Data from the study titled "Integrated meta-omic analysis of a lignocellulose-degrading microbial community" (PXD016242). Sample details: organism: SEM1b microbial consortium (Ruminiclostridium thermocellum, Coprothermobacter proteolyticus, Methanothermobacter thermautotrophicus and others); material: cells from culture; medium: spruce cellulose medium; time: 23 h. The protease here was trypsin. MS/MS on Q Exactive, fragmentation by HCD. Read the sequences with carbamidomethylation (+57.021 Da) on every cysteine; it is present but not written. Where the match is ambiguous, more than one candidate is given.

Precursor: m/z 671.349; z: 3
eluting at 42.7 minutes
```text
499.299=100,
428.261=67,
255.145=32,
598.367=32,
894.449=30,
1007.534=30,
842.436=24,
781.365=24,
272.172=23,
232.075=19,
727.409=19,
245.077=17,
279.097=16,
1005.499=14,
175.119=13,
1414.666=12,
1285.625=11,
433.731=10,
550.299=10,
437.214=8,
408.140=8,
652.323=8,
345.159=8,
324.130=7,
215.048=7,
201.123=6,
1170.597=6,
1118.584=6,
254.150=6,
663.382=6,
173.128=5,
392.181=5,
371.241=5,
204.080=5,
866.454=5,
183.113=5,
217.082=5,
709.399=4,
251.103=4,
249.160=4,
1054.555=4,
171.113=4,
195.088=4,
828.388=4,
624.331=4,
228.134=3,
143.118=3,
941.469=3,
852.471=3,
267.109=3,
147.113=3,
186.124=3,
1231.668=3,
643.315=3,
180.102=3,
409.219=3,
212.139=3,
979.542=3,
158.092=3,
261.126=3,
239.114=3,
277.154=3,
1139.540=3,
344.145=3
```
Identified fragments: 499.299 (y5), 428.261 (y4), 255.145 (y2-NH3), 598.367 (y6), 894.449 (b8), 1007.534 (b9), 842.436 (y8), 781.365 (b7), 272.172 (y2), 232.075 (b2), 727.409 (y7), 245.077 (int(DE)), 279.097 (int(YD)), 1005.499 (y9), 175.119 (y1), 1414.666 (b12), 1285.625 (b11), 437.214 (int(LGHE)), 408.140 (int(YDE)), 652.323 (b6), 345.159 (b3), 324.130 (int(GHE)), 1170.597 (b10), 1118.584 (y10), 254.150 (int(GVP)), 392.181 (int(LYD)), 371.241 (y3), 204.080 (a2), 866.454 (a8), 217.082 (int(DE-CO)), 709.399 (y7-H2O), 251.103 (int(YD-CO)), 249.160 (int(LY-CO)), 171.113 (int(LG)), 195.088 (int(GH)), 624.331 (a6), 228.134 (int(VAG)), 143.118 (int(LG-CO)), 267.109 (int(HE)), 186.124 (y3++), 1231.668 (y11), 643.315 (b11++), 979.542 (a9), 158.092 (y1-NH3), 239.114 (int(HE-CO)), 277.154 (int(LY)), 344.145 (int(DEV))
Best candidate: ACLLGHEILYDEVAGVPR, probability 99%
Molecular formula: C89H142N24O27S; Calculated mass: 2011.0197 Da; Explained intensity: 89%; Protein match: Formylmethanofuran dehydrogenase subunit B (HA285_05520, A0A7J4MWB5); Position in protein: 215-232